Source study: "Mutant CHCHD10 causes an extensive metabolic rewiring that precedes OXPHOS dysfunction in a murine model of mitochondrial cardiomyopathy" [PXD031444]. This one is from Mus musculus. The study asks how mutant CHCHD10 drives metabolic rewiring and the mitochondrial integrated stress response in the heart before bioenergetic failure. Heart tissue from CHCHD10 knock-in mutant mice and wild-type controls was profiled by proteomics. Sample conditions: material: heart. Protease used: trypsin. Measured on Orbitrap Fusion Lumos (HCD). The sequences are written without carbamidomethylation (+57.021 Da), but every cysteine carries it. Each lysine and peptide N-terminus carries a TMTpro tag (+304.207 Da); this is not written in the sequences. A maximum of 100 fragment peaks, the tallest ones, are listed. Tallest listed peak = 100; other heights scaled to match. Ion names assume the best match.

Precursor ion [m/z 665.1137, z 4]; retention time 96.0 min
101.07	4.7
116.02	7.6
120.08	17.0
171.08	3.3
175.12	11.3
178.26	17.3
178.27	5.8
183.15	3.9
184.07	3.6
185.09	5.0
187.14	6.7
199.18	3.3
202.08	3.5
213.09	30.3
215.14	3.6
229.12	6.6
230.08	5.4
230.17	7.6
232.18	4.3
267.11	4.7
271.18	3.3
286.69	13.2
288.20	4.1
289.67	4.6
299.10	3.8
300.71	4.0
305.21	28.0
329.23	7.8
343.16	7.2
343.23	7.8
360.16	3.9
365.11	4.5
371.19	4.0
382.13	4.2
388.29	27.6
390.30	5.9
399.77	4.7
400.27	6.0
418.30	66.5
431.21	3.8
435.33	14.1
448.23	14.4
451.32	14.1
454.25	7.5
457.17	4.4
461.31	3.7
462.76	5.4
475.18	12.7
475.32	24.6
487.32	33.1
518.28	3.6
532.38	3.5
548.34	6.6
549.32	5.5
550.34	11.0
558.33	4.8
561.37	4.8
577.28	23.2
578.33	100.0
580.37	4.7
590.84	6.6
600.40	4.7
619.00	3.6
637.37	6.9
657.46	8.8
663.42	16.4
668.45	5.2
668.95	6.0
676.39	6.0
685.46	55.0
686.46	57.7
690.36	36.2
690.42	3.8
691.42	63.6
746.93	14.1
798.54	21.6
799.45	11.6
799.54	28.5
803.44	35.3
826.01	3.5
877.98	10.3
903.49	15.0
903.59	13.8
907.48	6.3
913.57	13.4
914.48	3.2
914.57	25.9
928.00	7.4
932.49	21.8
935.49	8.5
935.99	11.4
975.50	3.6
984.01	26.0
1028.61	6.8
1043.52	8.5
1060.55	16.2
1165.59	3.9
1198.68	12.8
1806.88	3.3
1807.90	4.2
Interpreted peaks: 175.12 [y1+ +R], 288.20 [y2+ +I], 448.23 [y3+ +C], 577.28 [y4+ +E], 690.36 [y5+ +L], 803.44 [y6+ +L], 932.49 [y7+ +E], 1060.55 [y8+ +Q], 746.93 [y9++ +K], 877.98 [y11++ +FD], 935.49 [y12++ +D], 984.01 [y13++ +P], 418.30 [b1+ +L], 578.33 [b2+ +C], 691.42 [b3+ +L], 903.49 [b5+ +PD], 1165.59 [b7+ +FD], 799.45 [b8++ +K], 928.00 [b10++ +QE], 271.18 [y2-NH3+], 431.21 [y3-NH3+], 914.48 [y7-H2O+], 1043.52 [y8-NH3+], 975.50 [y13-NH3++], 390.30 [a1+], 550.34 [a2+], 663.42 [a3+], 185.09 [int PD-CO], 213.09 [int PD], 360.16 [int PDF], 371.19 [int QEL], 475.18 [int PDFD], 548.34 [int DK], 561.37 [int KQ], 676.39 [int DKQ], 690.42 [int KQE], 907.48 [int PDFDK], 101.07 [Imm-Q], 120.08 [Imm-F], 305.21 [cleaved tag], 935.99 [y12++ isotope]
Best candidate: LCLPDFDKQELLECIR
Confidence: 0.99
Error: +1.6 ppm; Backbone bonds with an ion: 14 of 15; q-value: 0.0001; Precursor neutral mass: 2656.426 Da